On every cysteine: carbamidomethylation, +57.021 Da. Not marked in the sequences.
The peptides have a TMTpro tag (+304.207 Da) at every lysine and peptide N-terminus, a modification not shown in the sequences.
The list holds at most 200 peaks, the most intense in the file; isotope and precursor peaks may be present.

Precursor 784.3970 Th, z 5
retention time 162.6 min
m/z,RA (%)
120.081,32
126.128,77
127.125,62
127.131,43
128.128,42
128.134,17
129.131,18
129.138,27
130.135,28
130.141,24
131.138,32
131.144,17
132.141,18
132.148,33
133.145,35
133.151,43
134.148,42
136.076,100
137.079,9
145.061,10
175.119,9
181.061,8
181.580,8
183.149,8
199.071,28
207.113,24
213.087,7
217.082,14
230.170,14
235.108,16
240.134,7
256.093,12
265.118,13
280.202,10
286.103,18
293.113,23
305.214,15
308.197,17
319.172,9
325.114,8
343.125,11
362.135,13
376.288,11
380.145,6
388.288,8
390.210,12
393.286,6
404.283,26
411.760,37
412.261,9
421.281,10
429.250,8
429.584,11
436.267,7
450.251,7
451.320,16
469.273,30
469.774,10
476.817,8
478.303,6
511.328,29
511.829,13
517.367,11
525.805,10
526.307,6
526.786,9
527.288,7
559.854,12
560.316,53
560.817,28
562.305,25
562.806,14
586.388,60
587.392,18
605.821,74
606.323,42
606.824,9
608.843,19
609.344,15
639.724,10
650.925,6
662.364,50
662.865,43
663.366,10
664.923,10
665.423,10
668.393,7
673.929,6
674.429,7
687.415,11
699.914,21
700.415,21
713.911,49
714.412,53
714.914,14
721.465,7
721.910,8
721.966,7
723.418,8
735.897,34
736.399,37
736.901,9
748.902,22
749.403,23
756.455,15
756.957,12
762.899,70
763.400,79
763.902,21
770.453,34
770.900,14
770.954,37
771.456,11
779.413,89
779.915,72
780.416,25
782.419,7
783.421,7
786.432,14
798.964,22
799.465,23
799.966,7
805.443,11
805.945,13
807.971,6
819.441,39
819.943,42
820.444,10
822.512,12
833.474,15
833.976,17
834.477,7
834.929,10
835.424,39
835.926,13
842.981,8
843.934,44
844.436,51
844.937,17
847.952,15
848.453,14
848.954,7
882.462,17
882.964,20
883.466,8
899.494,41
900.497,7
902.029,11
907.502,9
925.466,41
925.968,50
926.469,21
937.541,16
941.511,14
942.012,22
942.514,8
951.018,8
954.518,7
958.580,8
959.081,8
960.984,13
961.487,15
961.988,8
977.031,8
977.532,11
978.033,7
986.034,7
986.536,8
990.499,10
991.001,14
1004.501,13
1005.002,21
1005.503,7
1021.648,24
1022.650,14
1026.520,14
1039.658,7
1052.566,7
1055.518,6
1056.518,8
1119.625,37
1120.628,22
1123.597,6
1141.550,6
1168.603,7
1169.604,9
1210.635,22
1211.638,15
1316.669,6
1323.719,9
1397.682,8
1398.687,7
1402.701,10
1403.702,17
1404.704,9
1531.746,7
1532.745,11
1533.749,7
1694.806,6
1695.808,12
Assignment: VLS[Phospho]PLRS[Phospho]PPLIGSESAYESFLSADDKASGR
ID confidence: 99%
Share of listed intensity explained: 76%
Bonds covered: 21 of 29
Protein: Microtubule-associated protein 1B (MAP1B, P46821)
Order taken from the database: S3-R6, S7-L10, S13-E14, S28-G29
Matched peaks:
  120.081 imm F
  126.128 reporter ion
  127.125 reporter ion
  127.131 reporter ion
  128.128 reporter ion
  128.134 reporter ion
  129.131 reporter ion
  129.138 reporter ion
  130.135 reporter ion
  130.141 reporter ion
  131.138 reporter ion
  131.144 reporter ion
  132.141 reporter ion
  132.148 reporter ion
  133.145 reporter ion
  133.151 reporter ion
  134.148 reporter ion
  136.076 imm Y
  137.079 imm Y isotope
  145.061 int GS
  175.119 y1+
  199.071 int SE-H2O
  207.113 int AY-CO
  217.082 int SE
  235.108 int AY
  265.118 int YE-CO
  293.113 int YE
  305.214 cleaved tag
  308.197 int PPL
  319.172 y3+
  362.135 int YES-H2O
  376.288 a1+
  380.145 int YES
  390.210 y4+
  404.283 b1+
  411.760 y5++
  412.261 y5++ isotope
  421.281 int PPLI
  469.273 y6++
  469.774 y6++ isotope
  476.817 b6-H3PO4++
  478.303 int PPLIG
  517.367 b2+
  525.805 b6++
  526.307 b6++ isotope
  526.786 y7++
  527.288 y7++ isotope
  560.316 b7-H3PO4++
  560.817 b7-H3PO4++ isotope
  562.305 y8++
  562.806 y8++ isotope
  586.388 b3-H3PO4+
  587.392 b3-H3PO4+ isotope
  605.821 y9++
  606.323 y9++ isotope
  606.824 y9++ 2nd isotope
  608.843 b8-H3PO4++
  609.344 b8-H3PO4++ isotope
  662.364 y10++
  662.865 y10++ isotope
  663.366 int DDK
  713.911 b10-H3PO4++
  714.412 b10-H3PO4++ isotope
  714.914 b10-H3PO4++ 2nd isotope
  735.897 y11++
  736.399 y11++ isotope
  736.901 y11++ 2nd isotope
  762.899 b10++
  763.400 b4-H2O+
  770.453 b11-H3PO4++
  770.900 y12-NH3++
  770.954 b11-H3PO4++ isotope
  771.456 b11-H3PO4++ 2nd isotope
  779.413 y12++
  779.915 y12++ isotope
  780.416 y12++ 2nd isotope
  798.964 b12-H3PO4++
  799.465 b12-H3PO4++ isotope
  799.966 b12-H3PO4++ 2nd isotope
  819.441 b11++
  819.943 b11++ isotope
  820.444 b11++ 2nd isotope
  822.512 y5+
  834.929 y13-H2O++
  835.424 y13-NH3++
  835.926 y13-NH3++ isotope
  843.934 y13++
  844.436 y13++ isotope
  844.937 y13++ 2nd isotope
  847.952 b12++
  848.453 b12++ isotope
  848.954 b12++ 2nd isotope
  882.462 b13-H2O++
  882.964 b13-H2O++ isotope
  883.466 b13-H2O++ 2nd isotope
  925.466 y14++
  925.968 y14++ isotope
  926.469 y14++ 2nd isotope
  937.541 y6+
  960.984 y15++
  961.487 y15++ isotope
  961.988 y15++ 2nd isotope
  986.034 b16-H3PO4++
  986.536 b16-H3PO4++ isotope
  990.499 b15-H2O++
  991.001 b15-NH3++
  1004.501 y16++
  1005.002 y16++ isotope
  1005.503 y16++ 2nd isotope
  1026.520 b16-NH3++
  1052.566 y7+
  1119.625 b7-H3PO4+
  1120.628 b7-H3PO4+ isotope
  1123.597 y8+
  1210.635 y9+
  1211.638 y9+ isotope
  1323.719 y10+

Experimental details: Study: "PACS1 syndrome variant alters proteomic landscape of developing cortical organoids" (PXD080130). This sample is of Homo sapiens origin. Sample conditions: material: cortical organoids. Digestion was done with trypsin. Data were collected with HCD fragmentation on Orbitrap Fusion Lumos.